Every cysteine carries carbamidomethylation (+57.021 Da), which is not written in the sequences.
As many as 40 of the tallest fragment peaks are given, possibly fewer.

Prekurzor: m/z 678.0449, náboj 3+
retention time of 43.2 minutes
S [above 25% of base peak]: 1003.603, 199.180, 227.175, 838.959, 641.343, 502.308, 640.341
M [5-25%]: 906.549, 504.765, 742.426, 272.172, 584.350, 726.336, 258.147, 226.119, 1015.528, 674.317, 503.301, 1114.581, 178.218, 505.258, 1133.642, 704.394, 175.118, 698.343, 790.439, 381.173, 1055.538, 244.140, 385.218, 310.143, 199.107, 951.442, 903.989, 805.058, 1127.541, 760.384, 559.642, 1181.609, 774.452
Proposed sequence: ILEPTAFQEPPPKPSRPK
Probability correct: 0.90
Calculated mass: 2031.1153 Da | Bond coverage: 7 of 17 | Protein match: Protein-tyrosine kinase 2-beta (PTK2B, Q14289) | Protein positions: 704-721
Annotated peaks: 1003.603 -> y9 | 199.180 -> a2 | 227.175 -> b2 | 838.959 -> y15++ | 502.308 -> y9++ | 906.549 -> y8 | 584.350 -> y5 | 674.317 -> internal-PTAFQE | 704.394 -> y12++ | 790.439 -> y14++ | 244.140 -> internal-SR | 199.107 -> internal-PT | 559.642 -> y15+++

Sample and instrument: Sampled organism(s): Homo sapiens. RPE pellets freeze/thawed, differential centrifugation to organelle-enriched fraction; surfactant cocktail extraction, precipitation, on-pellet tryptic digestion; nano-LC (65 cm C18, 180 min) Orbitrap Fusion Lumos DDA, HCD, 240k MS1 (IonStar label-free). The sample: material: retinal pigment epithelium, organelle-enriched fraction; clinical group: no AMD (Minnesota Grading System stage 1). The protein sample was treated with trypsin for digestion. The measurements were made on Orbitrap Fusion Lumos.